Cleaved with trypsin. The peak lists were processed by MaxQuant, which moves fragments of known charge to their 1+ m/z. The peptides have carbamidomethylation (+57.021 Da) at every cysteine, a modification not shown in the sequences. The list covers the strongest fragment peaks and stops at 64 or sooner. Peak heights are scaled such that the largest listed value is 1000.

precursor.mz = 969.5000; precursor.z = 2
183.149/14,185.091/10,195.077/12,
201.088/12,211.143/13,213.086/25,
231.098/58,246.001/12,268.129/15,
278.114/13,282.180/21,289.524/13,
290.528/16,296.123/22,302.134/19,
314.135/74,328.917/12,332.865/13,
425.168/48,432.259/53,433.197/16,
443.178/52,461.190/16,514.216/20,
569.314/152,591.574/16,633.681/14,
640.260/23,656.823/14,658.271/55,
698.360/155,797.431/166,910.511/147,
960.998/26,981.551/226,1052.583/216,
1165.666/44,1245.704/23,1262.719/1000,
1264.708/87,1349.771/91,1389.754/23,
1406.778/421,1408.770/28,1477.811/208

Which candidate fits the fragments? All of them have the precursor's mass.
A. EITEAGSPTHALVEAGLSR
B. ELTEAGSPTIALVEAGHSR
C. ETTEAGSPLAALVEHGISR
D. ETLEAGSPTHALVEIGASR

C
Per candidate, the matched b and y ions number 2 for A, 1 for B, 14 for C and 2 for D.

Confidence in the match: 99%
Peak assignments:
1262.719: y12
1406.778: y14
981.551: y9
1052.583: y10
1477.811: y15
797.431: y7
698.360: y6
569.314: y5
910.511: y8
1349.771: y13
314.135: b3-H2O
231.098: b2
658.271: b7-H2O
432.259: y4
443.178: b4-H2O
1165.666: y11
960.998: precursor-NH3(2+)
213.086: b2-H2O
1245.704: y12-NH3
1389.754: y14-NH3
282.180: internal PLA
514.216: b5-H2O
302.134: internal TEA
461.190: b4
433.197: a4
183.149: internal PL-CO
211.143: internal PL
201.088: internal EA
185.091: internal SP